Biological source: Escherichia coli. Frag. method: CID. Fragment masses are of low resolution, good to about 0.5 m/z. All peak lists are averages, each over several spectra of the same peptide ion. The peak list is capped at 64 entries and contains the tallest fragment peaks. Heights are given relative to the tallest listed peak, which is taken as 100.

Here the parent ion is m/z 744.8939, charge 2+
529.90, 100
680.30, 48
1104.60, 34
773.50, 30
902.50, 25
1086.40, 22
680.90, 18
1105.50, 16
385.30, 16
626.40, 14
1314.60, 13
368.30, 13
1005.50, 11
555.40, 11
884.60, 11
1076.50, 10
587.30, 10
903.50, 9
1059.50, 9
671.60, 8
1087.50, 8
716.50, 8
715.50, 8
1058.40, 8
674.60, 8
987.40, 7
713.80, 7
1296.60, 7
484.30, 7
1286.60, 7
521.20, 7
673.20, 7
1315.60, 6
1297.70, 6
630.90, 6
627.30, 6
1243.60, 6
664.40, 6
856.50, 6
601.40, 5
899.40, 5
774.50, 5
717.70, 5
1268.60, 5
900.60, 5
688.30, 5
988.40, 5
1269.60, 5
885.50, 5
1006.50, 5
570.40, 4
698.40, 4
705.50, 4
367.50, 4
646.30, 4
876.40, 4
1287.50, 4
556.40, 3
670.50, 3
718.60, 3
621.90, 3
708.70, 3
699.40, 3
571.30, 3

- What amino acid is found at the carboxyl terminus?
  Arginine (R)

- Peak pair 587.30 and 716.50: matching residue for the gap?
  The spacing comes out at 129.20. That corresponds to glutamate (E), residue mass 129.04.

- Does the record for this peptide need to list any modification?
  No, none.

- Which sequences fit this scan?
    EVSDREFAAVPIR: 99%

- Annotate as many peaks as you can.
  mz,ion
385.30,y3 +PIR
484.30,y4 +V
555.40,y5 +A
626.40,y6 +A
773.50,y7 +F
902.50,y8 +E
529.90,y9^2 +R
630.90,y11^2 +SD
680.30,y12^2 +V
587.30,b5
716.50,b6 +E
1005.50,b9 +FAA
1104.60,b10 +V
1314.60,b12 +PI
368.30,y3-NH3
884.60,y8-H2O
1243.60,y11-NH3
671.60,y12-H2O^2
570.40,b5-NH3
698.40,b6-H2O
987.40,b9-H2O
1296.60,b12-H2O
556.40,y5 isotope
627.30,y6 isotope
774.50,y7 isotope
903.50,y8 isotope
1006.50,b9 isotope
1105.50,b10 isotope
1315.60,b12 isotope

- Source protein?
  Bifunctional glutathionylspermidine synthetase/amidase (gss, P0AES0), residues 453 to 465.

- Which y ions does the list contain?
  y3, y4, y5, y6, y7, y8, y9, y11 and y12.

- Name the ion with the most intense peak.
  m/z: 529.90 | Ion: y9^2 | Description: the last 9 residues (REFAAVPIR), charge 2+